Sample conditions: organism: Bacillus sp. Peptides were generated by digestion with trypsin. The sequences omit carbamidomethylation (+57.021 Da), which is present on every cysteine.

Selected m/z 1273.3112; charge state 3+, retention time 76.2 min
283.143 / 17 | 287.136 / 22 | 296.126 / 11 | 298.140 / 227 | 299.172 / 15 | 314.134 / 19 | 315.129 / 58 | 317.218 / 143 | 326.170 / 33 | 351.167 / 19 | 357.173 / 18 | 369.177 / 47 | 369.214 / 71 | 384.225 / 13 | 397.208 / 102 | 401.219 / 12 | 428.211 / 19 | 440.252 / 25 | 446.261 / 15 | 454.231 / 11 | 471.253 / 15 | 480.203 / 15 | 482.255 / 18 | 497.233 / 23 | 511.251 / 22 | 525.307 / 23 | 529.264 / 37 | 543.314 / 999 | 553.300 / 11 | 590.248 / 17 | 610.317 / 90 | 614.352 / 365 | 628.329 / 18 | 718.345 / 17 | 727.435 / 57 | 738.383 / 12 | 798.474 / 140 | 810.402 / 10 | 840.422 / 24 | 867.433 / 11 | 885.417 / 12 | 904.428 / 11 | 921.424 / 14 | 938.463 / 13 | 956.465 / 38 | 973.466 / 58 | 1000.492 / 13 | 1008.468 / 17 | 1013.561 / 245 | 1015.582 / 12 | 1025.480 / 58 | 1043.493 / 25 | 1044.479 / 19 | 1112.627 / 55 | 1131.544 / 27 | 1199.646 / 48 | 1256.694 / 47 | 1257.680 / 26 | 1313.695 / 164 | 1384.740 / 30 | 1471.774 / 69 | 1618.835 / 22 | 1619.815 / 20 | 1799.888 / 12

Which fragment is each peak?
ion	m/z
y3	317.218
y4	446.261
y5	543.314
y6	614.352
y7	727.435
y8	798.474
y10	1013.561
y11	1112.627
y12	1199.646
y13	1256.694
y14	1313.695
y15	1384.740
y16	1471.774
y17	1618.835
b3	315.129
b4	428.211
b5	529.264
b6	628.329
b8	885.417
b9	956.465
b10	1043.493
y5-18	525.307
b5-18	511.251
b6-18	610.317
b7-18	738.383
b8-18	867.433
b9-18	938.463
b10-18	1025.480
a3	287.136
internal-SPE-18	296.126
internal-APE	298.140
internal-NIA	299.172
internal-SPE	314.134
internal-APEA	369.177
internal-GVNI	384.225
internal-PEAV	397.208
internal-PESFE	590.248

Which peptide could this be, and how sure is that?
GQELTVQEASPESFEGVNIALFSAGGSVSQALAPEAVK (confident, 99%)

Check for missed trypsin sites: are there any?
No missed cleavages.